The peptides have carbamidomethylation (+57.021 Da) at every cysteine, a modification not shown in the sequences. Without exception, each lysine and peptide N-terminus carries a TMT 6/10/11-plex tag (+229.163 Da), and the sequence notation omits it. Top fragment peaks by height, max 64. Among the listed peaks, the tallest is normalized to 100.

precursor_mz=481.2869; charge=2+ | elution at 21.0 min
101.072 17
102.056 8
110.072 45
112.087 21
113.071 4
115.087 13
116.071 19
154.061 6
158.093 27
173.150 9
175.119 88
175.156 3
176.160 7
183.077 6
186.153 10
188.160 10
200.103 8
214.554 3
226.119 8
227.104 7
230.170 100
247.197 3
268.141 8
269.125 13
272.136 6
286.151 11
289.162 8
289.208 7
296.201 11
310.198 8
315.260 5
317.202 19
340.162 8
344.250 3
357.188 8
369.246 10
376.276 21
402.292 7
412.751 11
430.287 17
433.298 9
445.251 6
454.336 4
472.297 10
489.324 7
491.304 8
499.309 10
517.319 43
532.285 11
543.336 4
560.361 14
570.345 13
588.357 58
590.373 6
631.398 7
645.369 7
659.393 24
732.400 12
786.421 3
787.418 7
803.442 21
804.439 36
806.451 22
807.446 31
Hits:
* SLSAAQR (99%)
Formula: C37[13C]4H73N12[15N]O13; Calculated monoisotopic mass: 960.5555 Da; Mass error: +3.9 ppm; Cleavages seen: 6 of 6; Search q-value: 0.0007; Source protein: Rho GTPase-activating protein 10 (Arhgap10, Q6Y5D8); Protein positions: 52-58; Neutral mass: 960.559 Da
Peak identities:
101.072 Imm-Q
112.087 Imm-R-NH3
158.093 y1-NH3
175.119 y1
230.170 whole tag
286.151 y2-NH3
289.208 a1
317.202 b1
357.188 y3-NH3
402.292 a2
430.287 b2
445.251 y4
489.324 a3
499.309 b3-H2O
517.319 b3
532.285 y5
560.361 a4
570.345 b4-H2O
588.357 b4
631.398 a5
645.369 y6
659.393 b5

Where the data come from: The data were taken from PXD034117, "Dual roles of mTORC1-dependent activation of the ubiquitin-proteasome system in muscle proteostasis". The biological material was derived from Mus musculus. Recorded for this sample: material: skeletal muscle. The protease here was trypsin. Spectra from Q Exactive HF.